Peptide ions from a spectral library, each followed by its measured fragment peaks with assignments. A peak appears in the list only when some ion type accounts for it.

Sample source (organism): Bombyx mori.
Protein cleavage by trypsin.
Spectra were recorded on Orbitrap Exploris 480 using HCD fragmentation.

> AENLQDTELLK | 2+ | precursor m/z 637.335
147.1132 -> 53 = y1
173.0922 -> 95 = a2
201.0873 -> 94 = b2
260.1974 -> 29 = y2
315.1303 -> 85 = b3
373.2810 -> 21 = y3
400.2213 -> 19 = a4
428.2133 -> 19 = b4
603.3702 -> 29 = y5
628.8177 -> 30 = precursor-NH3(2+)
718.3989 -> 68 = y6
828.4484 -> 19 = y7-H2O
829.4345 -> 42 = y7-NH3
846.4550 -> 100 = y7
959.5409 -> 27 = y8
1073.5930 -> 38 = y9
ID confidence: 99%

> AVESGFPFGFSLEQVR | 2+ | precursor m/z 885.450
171.1131 -> 13 = b2
175.1191 -> 7 = y1
199.0710 -> 2 = internal ES-H2O
201.1235 -> 1 = internal SL
217.0821 -> 2 = internal ES
217.1338 -> 6 = internal FP-CO
228.1336 -> 2 = internal QV
229.1175 -> 2 = internal VE
245.1288 -> 3 = internal FP
256.0923 -> 3 = internal ESG-H2O
274.1038 -> 2 = internal ESG
274.1879 -> 1 = y2
292.1302 -> 4 = internal SGF
300.1566 -> 4 = b3
302.1505 -> 3 = internal GFP
402.2483 -> 3 = y3
426.1985 -> 4 = b5-H2O
444.2093 -> 4 = b5
449.2189 -> 2 = internal GFPF
531.2889 -> 4 = y4
563.2852 -> 4 = a6
573.2672 -> 2 = b6-H2O
590.3138 -> 8 = y10(2+)
591.2770 -> 2 = b6
644.3780 -> 3 = y5
731.4061 -> 9 = y6
878.4775 -> 5 = y7
935.4948 -> 17 = y8
1082.5643 -> 10 = y9
1161.6187 -> 2 = y10-H2O
1162.5930 -> 4 = y10-NH3
1179.6180 -> 100 = y10
1326.6793 -> 5 = y11
1383.7111 -> 9 = y12
1470.7446 -> 8 = y13
1581.7861 -> 1 = y14-H2O
1599.7766 -> 4 = y14
ID confidence: 99%

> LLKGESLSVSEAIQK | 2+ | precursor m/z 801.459
199.1807 -> 55 = a2
227.1759 -> 18 = b2
242.1492 -> 9 = internal IQ
242.1852 -> 24 = internal LK
257.1609 -> 29 = y2-H2O
258.1442 -> 44 = y2-NH3
275.1716 -> 40 = y2
288.1194 -> 11 = internal SEA
315.1668 -> 10 = internal KGE
388.2555 -> 18 = y3
412.2913 -> 16 = b4
459.2938 -> 27 = y4
522.2930 -> 20 = y10-H2O(2+)
541.3359 -> 15 = b5
588.3344 -> 9 = y5
628.3737 -> 9 = b6
675.3694 -> 34 = y6
679.3720 -> 8 = y13-H2O(2+)
679.8656 -> 12 = y13-NH3(2+)
688.3760 -> 95 = y13(2+)
741.4594 -> 10 = b7
744.9197 -> 16 = y14(2+)
861.4695 -> 45 = y8
927.5563 -> 8 = b9
974.5518 -> 19 = y9
1061.5859 -> 42 = y10
1190.6270 -> 18 = y11
1214.6646 -> 21 = b12
1229.6390 -> 12 = y12-H2O
1247.6501 -> 100 = y12
1327.7520 -> 8 = b13
1375.7441 -> 30 = y13
ID confidence: 99%

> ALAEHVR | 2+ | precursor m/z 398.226
84.0443 -> 19 = immonium E-H2O
86.0966 -> 100 = immonium L/I
102.0554 -> 7 = immonium E
110.0716 -> 31 = immonium H
157.1336 -> 73 = a2
175.1190 -> 24 = y1
185.1286 -> 24 = b2
274.1861 -> 6 = y2
306.1681 -> 12 = y5(2+)
362.7097 -> 8 = y6(2+)
411.2472 -> 20 = y3
540.2912 -> 23 = y4
611.3265 -> 80 = y5
ID confidence: 99%

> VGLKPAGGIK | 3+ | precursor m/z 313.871
129.1024 -> 100 = a2
130.0867 -> 8 = y1-NH3
141.1023 -> 2 = internal PA-CO
143.1181 -> 17 = internal GL-CO
147.1130 -> 11 = y1
157.0975 -> 2 = b2
169.0975 -> 2 = internal PA
171.1128 -> 2 = internal GL
226.1185 -> 2 = internal PAG
242.1866 -> 2 = a3
260.1971 -> 2 = y2
271.6685 -> 2 = y6(2+)
283.1404 -> 12 = internal PAGG
317.2198 -> 2 = y3
327.2023 -> 2 = y7-NH3(2+)
335.7162 -> 4 = y7(2+)
374.2399 -> 7 = y4
396.2231 -> 8 = internal PAGGI
420.7682 -> 3 = y9(2+)
445.2763 -> 6 = y5
542.3302 -> 52 = y6
670.4259 -> 7 = y7
ID confidence: 99%